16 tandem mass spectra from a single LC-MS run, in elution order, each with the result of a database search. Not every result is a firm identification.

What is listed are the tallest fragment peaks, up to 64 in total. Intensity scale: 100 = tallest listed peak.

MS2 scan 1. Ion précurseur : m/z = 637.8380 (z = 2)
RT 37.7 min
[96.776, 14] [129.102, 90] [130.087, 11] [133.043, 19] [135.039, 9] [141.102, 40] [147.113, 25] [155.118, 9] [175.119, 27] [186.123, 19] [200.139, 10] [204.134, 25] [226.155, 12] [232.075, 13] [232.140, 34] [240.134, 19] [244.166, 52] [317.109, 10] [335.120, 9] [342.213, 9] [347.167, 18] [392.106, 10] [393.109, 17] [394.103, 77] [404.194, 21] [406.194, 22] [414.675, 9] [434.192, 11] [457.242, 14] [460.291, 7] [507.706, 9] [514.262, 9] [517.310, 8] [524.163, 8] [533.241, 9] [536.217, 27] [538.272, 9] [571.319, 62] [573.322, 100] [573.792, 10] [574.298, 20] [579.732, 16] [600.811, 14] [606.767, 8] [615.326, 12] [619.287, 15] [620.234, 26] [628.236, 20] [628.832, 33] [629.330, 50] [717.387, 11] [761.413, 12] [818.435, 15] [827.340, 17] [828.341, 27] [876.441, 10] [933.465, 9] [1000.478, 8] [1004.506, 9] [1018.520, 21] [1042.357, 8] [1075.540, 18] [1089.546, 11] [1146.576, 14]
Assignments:
147.113: y1 +K
460.291: y4 +ANK
717.387: y6 +AE(+57.02)
818.435: y7 +T
933.465: y8 +D
1004.506: y9 +A
1075.540: y10 +A
538.272: y10^2
1146.576: y11 +A
573.792: y11^2
200.139: b2 +KA
342.213: b4 +AA
457.242: b5 +D
629.330: b7 +TA
1000.478: b10 +E(+57.02)AN
129.102: y1-18
130.087: y1-17
628.832: precursor-18^2
Proposed sequence: KAAADTAE(+57.02)ANKK, 55%; KAAADTAEANK(+57.02)K, 10%; another sequence or form, 35%
The doubt is over which residue is modified.

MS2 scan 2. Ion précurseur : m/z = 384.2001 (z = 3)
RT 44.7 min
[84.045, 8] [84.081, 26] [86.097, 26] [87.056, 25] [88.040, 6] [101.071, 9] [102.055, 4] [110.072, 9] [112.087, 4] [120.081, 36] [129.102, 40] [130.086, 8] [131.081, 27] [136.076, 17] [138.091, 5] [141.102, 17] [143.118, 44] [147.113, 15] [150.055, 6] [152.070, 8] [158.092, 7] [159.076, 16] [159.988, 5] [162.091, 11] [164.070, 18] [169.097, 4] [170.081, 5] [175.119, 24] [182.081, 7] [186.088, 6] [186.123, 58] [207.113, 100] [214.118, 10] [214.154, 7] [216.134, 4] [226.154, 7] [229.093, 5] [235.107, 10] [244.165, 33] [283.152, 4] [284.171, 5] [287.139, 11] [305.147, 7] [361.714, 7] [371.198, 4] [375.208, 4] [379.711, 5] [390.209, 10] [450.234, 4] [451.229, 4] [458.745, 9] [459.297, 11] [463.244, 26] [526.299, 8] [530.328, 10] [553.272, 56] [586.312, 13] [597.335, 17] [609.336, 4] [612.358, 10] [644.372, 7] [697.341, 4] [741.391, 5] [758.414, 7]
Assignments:
147.113: y1 +K
244.165: y2 +P
459.297: y4 +SK
530.328: y5 +A
644.372: y6 +N
758.414: y7 +N
379.711: y7^2
458.745: y9^2 +SA
235.107: b2 +SF
129.102: y1-18
130.086: y1-17
226.154: y2-18
741.391: y7-17
371.198: y7-17^2
450.234: y9-17^2
207.113: a2
84.081: immonium K-17
87.056: immonium N
120.081: immonium F
Proposed sequence: SFSANNASKPK, 99%

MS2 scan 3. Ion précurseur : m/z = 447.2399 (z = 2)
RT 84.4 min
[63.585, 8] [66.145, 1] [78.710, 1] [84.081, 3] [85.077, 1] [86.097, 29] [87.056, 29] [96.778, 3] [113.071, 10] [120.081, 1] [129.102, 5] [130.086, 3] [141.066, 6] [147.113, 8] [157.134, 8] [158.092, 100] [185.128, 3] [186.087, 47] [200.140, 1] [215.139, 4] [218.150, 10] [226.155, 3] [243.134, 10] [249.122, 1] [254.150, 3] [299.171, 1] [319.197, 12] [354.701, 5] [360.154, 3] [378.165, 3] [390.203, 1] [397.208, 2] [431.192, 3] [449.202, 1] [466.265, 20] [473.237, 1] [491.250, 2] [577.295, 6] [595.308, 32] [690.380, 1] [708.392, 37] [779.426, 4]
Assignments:
147.113: y1 +K
218.150: y2 +A
319.197: y3 +T
466.265: y4 +F
595.308: y5 +E
708.392: y6 +I
354.701: y6^2
779.426: y7 +A
186.087: b2 +(+57.02)-GA
299.171: b3 +I
129.102: y1-18
130.086: y1-17
200.140: y2-18
577.295: y5-18
690.380: y6-18
87.056: a1
158.092: a2
157.134: int(AI-28)
185.128: int(AI)
215.139: int(IE-28)
243.134: int(IE)
249.122: int(FT)
360.154: int(EFT-18)
378.165: int(EFT)
390.203: int(IEF)
449.202: int(EFTA)
491.250: int(IEFT)
84.081: immonium K-17
86.097: immonium L/I
120.081: immonium F
Proposed sequence: (+57.02)-GAIEFTAK, 80%; another sequence or form, 20%

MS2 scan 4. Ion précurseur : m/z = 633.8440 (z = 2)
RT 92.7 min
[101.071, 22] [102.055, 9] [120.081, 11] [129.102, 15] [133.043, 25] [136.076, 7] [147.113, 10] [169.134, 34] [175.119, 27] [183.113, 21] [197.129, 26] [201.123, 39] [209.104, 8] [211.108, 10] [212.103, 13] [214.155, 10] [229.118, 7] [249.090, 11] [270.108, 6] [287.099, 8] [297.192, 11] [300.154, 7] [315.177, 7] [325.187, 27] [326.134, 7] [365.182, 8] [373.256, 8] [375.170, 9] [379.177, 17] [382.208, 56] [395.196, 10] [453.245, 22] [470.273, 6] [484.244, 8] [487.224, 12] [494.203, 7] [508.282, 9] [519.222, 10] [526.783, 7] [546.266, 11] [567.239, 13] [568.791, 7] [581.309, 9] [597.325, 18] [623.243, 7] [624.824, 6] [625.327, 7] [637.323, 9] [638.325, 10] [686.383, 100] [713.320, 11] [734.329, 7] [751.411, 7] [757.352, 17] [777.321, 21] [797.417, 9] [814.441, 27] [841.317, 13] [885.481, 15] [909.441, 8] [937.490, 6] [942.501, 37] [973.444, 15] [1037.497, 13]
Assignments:
175.119: y1 +R
373.256: y3 +VV
686.383: y6 +PTD
814.441: y7 +Q
885.481: y8 +A
942.501: y9 +G
197.129: b2 +(+26.02)-LG
325.187: b3 +Q
382.208: b4 +G
453.245: b5 +A
581.309: b6 +Q
470.273: y4-18
797.417: y7-17
526.783: y10-18^2
365.182: b4-17
169.134: a2
297.192: a3
625.327: precursor-17^2
101.071: immonium Q
Proposed sequence: (+26.02)-LGQGAQPTDVVR, 90%

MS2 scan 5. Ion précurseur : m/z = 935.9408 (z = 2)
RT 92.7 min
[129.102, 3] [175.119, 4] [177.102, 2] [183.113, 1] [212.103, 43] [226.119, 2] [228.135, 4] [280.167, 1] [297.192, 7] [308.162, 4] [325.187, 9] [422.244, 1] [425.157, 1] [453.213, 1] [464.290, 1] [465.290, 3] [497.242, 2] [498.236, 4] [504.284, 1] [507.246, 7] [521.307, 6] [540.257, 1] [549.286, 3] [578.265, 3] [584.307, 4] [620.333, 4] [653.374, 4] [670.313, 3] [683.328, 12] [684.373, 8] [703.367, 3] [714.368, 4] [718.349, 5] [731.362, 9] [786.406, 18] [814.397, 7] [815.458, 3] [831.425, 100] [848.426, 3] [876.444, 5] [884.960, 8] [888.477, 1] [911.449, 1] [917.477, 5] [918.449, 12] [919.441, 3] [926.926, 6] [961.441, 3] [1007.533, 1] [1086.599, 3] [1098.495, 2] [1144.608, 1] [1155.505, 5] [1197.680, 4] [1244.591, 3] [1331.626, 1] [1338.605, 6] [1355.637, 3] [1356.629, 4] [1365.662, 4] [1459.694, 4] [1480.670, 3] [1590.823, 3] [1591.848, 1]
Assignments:
175.119: y1 +R
718.349: y7
961.441: y9 +QD
1155.505: y10 +H(+57.02)
578.265: y10^2
1365.662: y12 +PI
683.328: y12^2
1480.670: y13 +D
228.135: b3 +GVA
129.102: a2
926.926: precursor-18^2
Proposed sequence: GVAYDPIH(+57.02)QDQEATGGR, 40%; another sequence or form, 60%

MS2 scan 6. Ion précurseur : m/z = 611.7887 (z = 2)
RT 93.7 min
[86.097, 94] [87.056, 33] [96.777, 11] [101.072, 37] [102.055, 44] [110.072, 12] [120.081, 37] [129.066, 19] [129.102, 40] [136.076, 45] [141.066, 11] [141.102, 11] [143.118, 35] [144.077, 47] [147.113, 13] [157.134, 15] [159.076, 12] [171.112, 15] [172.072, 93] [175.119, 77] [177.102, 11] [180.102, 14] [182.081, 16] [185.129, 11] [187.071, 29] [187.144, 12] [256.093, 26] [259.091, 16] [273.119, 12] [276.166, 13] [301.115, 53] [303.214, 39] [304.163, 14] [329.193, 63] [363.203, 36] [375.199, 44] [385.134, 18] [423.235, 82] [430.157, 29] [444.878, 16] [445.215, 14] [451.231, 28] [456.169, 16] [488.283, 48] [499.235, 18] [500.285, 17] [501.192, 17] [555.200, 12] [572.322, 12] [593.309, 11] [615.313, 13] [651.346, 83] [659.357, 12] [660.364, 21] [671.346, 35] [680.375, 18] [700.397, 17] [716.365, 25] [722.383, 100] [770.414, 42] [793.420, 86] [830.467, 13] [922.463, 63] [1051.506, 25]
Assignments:
175.119: y1 +R
304.163: y2 +E
375.199: y3 +A
488.283: y4 +L
651.346: y5 +Y
722.383: y6 +A
793.420: y7 +A
922.463: y8 +E
1051.506: y9 +E
172.072: b2 +(+57.02)-GG
301.115: b3 +E
430.157: b4 +E
501.192: b5 +A
87.056: a1
144.077: a2
273.119: a3
157.134: int(LA-28)
159.076: int(GE-28)
185.129: int(LA)
187.071: int(GE)
259.091: int(EE)
86.097: immonium L/I
102.055: immonium E
136.076: immonium Y
Proposed sequence: (+57.02)-GGEEAAYLAER, 75%; another sequence or form, 25%

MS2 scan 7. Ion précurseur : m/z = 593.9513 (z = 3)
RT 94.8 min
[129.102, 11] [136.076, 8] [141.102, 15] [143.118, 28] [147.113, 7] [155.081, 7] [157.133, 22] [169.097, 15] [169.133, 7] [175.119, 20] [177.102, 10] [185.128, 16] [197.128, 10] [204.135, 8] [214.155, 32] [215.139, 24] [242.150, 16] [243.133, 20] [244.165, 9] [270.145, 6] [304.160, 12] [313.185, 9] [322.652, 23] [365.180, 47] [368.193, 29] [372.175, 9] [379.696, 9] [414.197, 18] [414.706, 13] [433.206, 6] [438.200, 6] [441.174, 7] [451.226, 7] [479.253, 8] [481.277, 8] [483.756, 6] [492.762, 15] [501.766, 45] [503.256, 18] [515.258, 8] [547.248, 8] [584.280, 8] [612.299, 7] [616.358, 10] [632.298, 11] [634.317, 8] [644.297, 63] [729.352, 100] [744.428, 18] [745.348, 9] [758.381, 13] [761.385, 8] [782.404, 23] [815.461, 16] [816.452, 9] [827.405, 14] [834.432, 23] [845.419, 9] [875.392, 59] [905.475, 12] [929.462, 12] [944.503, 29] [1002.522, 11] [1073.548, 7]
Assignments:
175.119: y1 +R
845.419: b7
827.405: b7-18
136.076: immonium Y
Proposed sequence: AWVEVYPTAIEAN(+0.98)C(+57.02)R, 15%; PVC(+57.02)GKC(+57.02)GDC(+57.02)MRALVR isolated at M+1, 10%; another sequence or form, 75%

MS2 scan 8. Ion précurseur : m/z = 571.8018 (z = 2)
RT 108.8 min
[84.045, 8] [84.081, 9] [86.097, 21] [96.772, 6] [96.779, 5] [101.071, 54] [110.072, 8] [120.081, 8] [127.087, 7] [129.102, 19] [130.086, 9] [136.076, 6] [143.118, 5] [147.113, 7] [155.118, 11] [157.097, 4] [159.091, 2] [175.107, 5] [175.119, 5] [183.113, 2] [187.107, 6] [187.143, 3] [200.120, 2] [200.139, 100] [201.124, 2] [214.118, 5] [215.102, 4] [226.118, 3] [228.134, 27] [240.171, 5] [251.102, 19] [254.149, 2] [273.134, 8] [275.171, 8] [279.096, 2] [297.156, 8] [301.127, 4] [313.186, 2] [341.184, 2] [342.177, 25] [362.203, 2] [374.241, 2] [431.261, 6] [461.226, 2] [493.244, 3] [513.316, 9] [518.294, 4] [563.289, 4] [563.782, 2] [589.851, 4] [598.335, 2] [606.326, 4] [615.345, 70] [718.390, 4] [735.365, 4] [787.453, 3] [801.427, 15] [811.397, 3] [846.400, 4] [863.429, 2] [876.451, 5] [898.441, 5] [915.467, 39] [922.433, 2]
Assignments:
147.113: y1 +K
275.171: y3 +GA
374.241: y4 +V
431.261: y5 +G
518.294: y6 +S
615.345: y7 +P
801.427: y8 +W
915.467: y9 +N
228.134: b2 +(+57.02)-AV
342.177: b3 +N
129.102: y1-18
130.086: y1-17
201.124: y2-17
898.441: y9-17
101.071: a1
200.139: a2
563.289: precursor-17^2
157.097: int(GV)
214.118: int(VN)
273.134: int(NW-28)
301.127: int(NW)
341.184: int(PSGV)
84.081: immonium K-17
159.091: immonium W
Proposed sequence: (+57.02)-AVNWPSGVGAK, 70%; another sequence or form, 30%

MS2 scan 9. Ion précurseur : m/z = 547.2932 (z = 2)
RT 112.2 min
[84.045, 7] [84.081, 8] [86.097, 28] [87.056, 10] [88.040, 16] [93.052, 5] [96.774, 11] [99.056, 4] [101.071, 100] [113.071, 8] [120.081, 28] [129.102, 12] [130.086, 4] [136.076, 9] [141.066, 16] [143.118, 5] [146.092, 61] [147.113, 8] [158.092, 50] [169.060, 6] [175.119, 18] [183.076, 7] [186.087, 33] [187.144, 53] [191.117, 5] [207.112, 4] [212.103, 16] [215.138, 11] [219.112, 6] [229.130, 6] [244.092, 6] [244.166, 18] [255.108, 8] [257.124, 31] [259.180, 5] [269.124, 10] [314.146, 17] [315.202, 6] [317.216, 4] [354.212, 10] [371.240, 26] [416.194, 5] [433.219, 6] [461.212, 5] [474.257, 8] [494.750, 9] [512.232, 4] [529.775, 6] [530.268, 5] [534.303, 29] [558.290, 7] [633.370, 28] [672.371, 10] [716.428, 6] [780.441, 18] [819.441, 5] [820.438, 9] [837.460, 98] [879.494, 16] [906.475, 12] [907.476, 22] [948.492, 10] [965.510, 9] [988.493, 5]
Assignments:
175.119: y1 +R
371.240: y3 +PV
534.303: y4 +Y
633.370: y5 +V
780.441: y6 +F
837.460: y7 +G
257.124: b2 +(+57.02)-AQ
314.146: b3 +G
461.212: b4 +F
158.092: y1-17
354.212: y3-17
820.438: y7-17
948.492: y8-17
101.071: a1
229.130: a2
433.219: a4
186.087: int(QG)
84.045: immonium Q-17
120.081: immonium F
136.076: immonium Y
Proposed sequence: (+57.02)-AQGFVYPVR, 75%; another sequence or form, 25%

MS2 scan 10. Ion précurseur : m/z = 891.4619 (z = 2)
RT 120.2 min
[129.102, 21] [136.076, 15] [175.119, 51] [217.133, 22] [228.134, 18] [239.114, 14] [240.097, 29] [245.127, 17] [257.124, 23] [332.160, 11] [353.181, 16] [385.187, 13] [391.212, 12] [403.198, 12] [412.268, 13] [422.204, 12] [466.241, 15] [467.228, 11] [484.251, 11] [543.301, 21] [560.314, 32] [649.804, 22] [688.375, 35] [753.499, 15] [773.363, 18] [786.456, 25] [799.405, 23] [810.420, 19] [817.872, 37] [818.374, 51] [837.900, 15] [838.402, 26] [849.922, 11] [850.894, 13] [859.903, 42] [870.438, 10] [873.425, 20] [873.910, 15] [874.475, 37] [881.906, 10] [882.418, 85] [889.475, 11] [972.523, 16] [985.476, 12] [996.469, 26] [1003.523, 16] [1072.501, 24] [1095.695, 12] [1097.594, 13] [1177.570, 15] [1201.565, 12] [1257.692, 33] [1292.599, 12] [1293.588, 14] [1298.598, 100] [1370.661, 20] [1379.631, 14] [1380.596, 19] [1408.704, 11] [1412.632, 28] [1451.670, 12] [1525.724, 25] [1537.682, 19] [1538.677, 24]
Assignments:
175.119: y1 +R
786.456: y7
972.523: y9 +AD
1370.661: y13
412.268: b3 +(+57.02)-VVR
810.420: b7
996.469: b9 +AD
1408.704: b13
129.102: a1
Proposed sequence: (+57.02)-VVRPGEDADAVLEQAR, 25%; another sequence or form, 75%

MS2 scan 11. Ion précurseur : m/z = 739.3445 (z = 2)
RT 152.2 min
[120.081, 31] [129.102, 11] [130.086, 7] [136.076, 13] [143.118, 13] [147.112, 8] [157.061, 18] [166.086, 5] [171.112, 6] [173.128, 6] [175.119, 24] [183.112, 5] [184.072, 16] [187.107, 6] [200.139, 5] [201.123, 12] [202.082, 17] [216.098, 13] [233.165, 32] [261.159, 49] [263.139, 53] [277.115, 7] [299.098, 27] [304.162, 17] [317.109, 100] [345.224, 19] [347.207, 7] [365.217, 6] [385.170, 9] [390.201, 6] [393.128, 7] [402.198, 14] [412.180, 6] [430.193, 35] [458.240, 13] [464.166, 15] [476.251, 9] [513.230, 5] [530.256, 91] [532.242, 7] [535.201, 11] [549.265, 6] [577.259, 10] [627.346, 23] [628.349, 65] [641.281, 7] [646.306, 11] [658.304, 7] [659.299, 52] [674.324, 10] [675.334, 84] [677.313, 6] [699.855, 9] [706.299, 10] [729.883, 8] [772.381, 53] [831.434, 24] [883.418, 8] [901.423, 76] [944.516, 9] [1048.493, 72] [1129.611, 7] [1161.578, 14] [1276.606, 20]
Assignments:
175.119: y1 +R
304.162: y2 +E
530.256: y4 +PE
659.299: y5 +E
772.381: y6 +L
901.423: y7 +E
1048.493: y8 +F
1161.578: y9 +L
1276.606: y10 +D
202.082: b2 +(+57.02)-GS
317.109: b3 +D
430.193: b4 +L
577.259: b5 +F
706.299: b6 +E
513.230: y4-17
883.418: y7-18
184.072: b2-18
299.098: b3-18
412.180: b4-18
402.198: a4
549.265: a5
233.165: int(LF-28)
261.159: int(LF)
277.115: int(FE)
390.201: int(LFE)
120.081: immonium F
Proposed sequence: (+57.02)-GSDLFELEPEER, 70%; another sequence or form, 30%

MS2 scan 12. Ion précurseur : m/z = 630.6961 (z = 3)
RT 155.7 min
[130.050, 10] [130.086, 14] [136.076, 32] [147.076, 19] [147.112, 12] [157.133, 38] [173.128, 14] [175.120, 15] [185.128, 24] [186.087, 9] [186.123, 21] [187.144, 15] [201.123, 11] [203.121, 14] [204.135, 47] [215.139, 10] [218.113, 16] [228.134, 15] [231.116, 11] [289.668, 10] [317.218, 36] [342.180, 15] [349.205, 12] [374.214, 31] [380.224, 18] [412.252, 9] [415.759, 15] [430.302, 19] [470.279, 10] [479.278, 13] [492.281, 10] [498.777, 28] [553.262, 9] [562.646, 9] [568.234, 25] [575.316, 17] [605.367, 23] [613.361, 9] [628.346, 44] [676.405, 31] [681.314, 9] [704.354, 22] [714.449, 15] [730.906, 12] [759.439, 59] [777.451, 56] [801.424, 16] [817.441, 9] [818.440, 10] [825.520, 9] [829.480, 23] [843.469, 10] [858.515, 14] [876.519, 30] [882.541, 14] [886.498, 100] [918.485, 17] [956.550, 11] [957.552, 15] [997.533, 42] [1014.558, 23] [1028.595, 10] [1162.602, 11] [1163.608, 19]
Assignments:
147.112: y1 +K
204.135: y2 +G
317.218: y3 +I
430.302: y4 +L
714.449: y7 +GNL
829.480: y8 +N(+0.98)
886.498: y9 +G
1014.558: y10 +Q
492.281: b4
605.367: b5 +I
676.405: b6 +A
777.451: b7 +T
876.519: b8 +V
130.086: y1-17
186.123: y2-18
997.533: y10-17
759.439: b7-18
380.224: b7-18^2
858.515: b8-18
157.133: int(IA-28)
173.128: int(LS-28)
185.128: int(IA)
186.087: int(QG)
201.123: int(LS)
228.134: int(VQ)
136.076: immonium Y
Proposed sequence: KLSYIATVQGN(+0.98)GNLLIGK, 98%

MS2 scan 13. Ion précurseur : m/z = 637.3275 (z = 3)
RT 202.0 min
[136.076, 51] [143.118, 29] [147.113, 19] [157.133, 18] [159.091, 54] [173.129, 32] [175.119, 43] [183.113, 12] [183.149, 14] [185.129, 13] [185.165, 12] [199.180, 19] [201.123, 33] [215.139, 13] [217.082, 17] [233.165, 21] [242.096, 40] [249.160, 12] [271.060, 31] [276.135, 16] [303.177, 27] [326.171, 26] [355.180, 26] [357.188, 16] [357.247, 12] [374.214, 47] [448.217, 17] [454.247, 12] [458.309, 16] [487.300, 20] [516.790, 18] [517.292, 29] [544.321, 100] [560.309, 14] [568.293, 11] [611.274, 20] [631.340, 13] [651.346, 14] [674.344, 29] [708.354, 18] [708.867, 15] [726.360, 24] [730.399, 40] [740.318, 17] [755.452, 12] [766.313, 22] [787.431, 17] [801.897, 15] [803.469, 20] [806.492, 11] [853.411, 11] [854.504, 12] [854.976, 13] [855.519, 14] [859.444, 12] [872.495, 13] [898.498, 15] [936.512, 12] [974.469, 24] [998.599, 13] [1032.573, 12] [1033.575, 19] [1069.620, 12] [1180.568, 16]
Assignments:
175.119: y1 +R
448.217: y4 +GTD
611.274: y5 +Y
740.318: y6 +E
853.411: y7 +L
183.149: a2
136.076: immonium Y
Proposed sequence: LPGAVIGVDYALEYGTDR isolated at M+1, 80%; another sequence or form, 20%

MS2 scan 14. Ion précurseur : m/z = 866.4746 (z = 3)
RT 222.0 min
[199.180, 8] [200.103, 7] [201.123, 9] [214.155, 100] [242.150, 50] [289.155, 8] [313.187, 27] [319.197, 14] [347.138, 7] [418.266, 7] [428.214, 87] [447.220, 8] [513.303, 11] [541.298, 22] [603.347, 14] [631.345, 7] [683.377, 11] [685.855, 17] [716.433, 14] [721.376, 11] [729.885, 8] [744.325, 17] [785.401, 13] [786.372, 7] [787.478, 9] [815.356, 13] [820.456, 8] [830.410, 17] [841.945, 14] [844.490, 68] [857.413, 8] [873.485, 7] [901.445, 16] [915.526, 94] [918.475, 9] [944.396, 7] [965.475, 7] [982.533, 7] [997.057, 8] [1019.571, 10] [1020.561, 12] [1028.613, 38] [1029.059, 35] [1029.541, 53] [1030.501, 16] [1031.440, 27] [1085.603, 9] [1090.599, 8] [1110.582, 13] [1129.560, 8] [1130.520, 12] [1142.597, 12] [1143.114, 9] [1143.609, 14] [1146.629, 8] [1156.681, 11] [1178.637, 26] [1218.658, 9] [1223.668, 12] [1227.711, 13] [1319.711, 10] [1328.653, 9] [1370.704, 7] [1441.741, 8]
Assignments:
319.197: y3 +ATK
418.266: y4 +V
603.347: y6 +NA
716.433: y7 +I
787.478: y8 +A
844.490: y9 +G
915.526: y10 +A
1028.613: y11 +I
1156.681: y12 +Q
1227.711: y13 +A
1029.059: y20^2
1085.603: y21^2 +L
1143.114: y22^2 +D
1178.637: y23^2 +A
242.150: b2 +(+57.02)-AI
313.187: b3 +A
428.214: b4 +D
541.298: b5 +L
982.533: b9
1110.582: b10 +Q
1223.668: b11 +L
1370.704: b12 +M(+15.99)
685.855: b12^2
1441.741: b13 +A
721.376: b13^2
785.401: b14^2 +Q
841.945: b15^2 +I
201.123: y4-17^2
997.057: y20-64^2
1146.629: y23-64^2
214.155: a2
513.303: a5
200.103: int(AQ)
347.138: int(M(+15.99)AQ)
683.377: int(PSKEQL)
1143.609: y22^2 M+1
Proposed sequence: (+57.02)-AIADLPSKEQLM(+15.99)AQIAGAINAVATK, 55%; another sequence or form, 45%

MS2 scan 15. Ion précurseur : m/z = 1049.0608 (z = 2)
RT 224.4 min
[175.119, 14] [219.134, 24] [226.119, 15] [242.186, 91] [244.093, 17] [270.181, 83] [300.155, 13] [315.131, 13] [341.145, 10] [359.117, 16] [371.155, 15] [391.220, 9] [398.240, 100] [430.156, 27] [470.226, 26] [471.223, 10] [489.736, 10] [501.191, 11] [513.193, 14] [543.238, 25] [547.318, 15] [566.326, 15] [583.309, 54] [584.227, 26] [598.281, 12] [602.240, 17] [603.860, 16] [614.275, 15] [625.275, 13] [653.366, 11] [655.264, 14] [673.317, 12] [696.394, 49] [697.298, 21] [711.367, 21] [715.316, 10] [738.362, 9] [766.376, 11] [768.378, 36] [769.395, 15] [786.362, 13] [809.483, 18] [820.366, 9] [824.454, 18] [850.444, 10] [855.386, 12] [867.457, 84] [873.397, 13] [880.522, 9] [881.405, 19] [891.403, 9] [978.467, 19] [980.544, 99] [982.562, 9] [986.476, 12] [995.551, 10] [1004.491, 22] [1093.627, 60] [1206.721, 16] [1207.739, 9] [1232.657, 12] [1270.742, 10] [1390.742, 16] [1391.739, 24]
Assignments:
219.134: y2 +SL
391.220: y4 +TA
820.366: y8
891.403: y9 +A
1004.491: y10 +L
270.181: b2 +(+57.02)-LV
398.240: b3 +Q
566.326: b5 +PA
653.366: b6 +S
768.378: b7 +D
867.457: b8 +V
980.544: b9 +L
1093.627: b10 +I
1206.721: b11 +L
873.397: y9-18
986.476: y10-18
242.186: a2
226.119: int(QP)
244.093: int(DQ)
300.155: int(LAD)
315.131: int(ADQ)
359.117: int(DQD)
371.155: int(PASD)
430.156: int(ADQD)
470.226: int(PASDV)
583.309: int(PASDVL)
Proposed sequence: (+57.02)-LVQPASDVLILADQDATASL, 75%; another sequence or form, 25%

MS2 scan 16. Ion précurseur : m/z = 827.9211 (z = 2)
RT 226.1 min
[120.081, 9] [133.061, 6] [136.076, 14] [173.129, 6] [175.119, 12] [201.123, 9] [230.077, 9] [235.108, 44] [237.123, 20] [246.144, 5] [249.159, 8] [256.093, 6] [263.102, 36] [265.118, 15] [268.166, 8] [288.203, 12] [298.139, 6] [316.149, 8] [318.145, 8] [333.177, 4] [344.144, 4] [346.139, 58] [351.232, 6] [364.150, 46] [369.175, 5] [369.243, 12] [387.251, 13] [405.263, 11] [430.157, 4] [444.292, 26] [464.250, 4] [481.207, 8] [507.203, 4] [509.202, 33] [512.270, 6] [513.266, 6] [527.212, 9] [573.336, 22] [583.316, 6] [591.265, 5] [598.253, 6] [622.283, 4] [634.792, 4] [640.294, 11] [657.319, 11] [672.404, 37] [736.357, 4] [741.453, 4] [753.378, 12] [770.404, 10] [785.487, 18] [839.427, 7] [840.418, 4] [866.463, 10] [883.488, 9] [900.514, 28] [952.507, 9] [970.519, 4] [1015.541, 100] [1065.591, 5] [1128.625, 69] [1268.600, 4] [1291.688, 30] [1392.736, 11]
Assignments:
175.119: y1 +R
288.203: y2 +L
444.292: y4 +GV
573.336: y5 +E
672.404: y6 +V
785.487: y7 +I
900.514: y8 +D
1015.541: y9 +D
1128.625: y10 +I
1291.688: y11 +Y
1392.736: y12 +T
770.404: y13^2 +F
263.102: b2 +DF
364.150: b3 +T
527.212: b4 +Y
640.294: b5 +I
883.488: y8-17
346.139: b3-18
509.202: b4-18
622.283: b5-18
235.108: a2
237.123: int(TY-28)
265.118: int(TY)
344.144: int(IDD)
120.081: immonium F
136.076: immonium Y
Proposed sequence: DFTYIDDIVEGVLR, 98%

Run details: Sample details: organism: Synechococcus; treatment: cyanophage infection. The proteins were cleaved with trypsin. Instrument: Q Exactive, HCD.